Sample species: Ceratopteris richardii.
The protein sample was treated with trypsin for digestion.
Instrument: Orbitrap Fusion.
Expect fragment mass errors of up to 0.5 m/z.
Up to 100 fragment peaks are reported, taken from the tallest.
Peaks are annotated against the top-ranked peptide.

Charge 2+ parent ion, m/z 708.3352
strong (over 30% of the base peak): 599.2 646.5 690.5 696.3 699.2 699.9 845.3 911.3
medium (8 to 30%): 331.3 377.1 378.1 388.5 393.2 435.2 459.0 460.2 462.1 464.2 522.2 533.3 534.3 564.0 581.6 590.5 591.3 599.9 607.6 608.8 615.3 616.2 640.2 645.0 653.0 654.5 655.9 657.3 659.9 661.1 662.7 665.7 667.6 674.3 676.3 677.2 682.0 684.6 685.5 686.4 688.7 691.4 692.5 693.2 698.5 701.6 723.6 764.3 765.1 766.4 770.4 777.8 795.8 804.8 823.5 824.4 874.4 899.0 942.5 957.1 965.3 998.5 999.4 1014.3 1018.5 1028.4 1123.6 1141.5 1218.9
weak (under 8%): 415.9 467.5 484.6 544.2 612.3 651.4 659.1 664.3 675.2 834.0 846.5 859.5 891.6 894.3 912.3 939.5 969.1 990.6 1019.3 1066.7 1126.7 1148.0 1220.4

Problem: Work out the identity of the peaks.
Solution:
  590.5 y5
  591.3 y5 isotope
  599.2 y11++
  699.2 precursor-H2O++
  824.4 y7
  894.3 y8-NH3
  911.3 y8
  912.3 y8 isotope
  939.5 b9-H2O
  998.5 y9
  999.4 y9 isotope
  1028.4 b10
  1123.6 b11-H2O
  1126.7 y10
  1141.5 b11

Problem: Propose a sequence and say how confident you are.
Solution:
- AFAQSSM[+15.9949]SMALQK (90%)
- AFAQSSMSM[+15.9949]ALQK (10%)
The fragments leave the site open.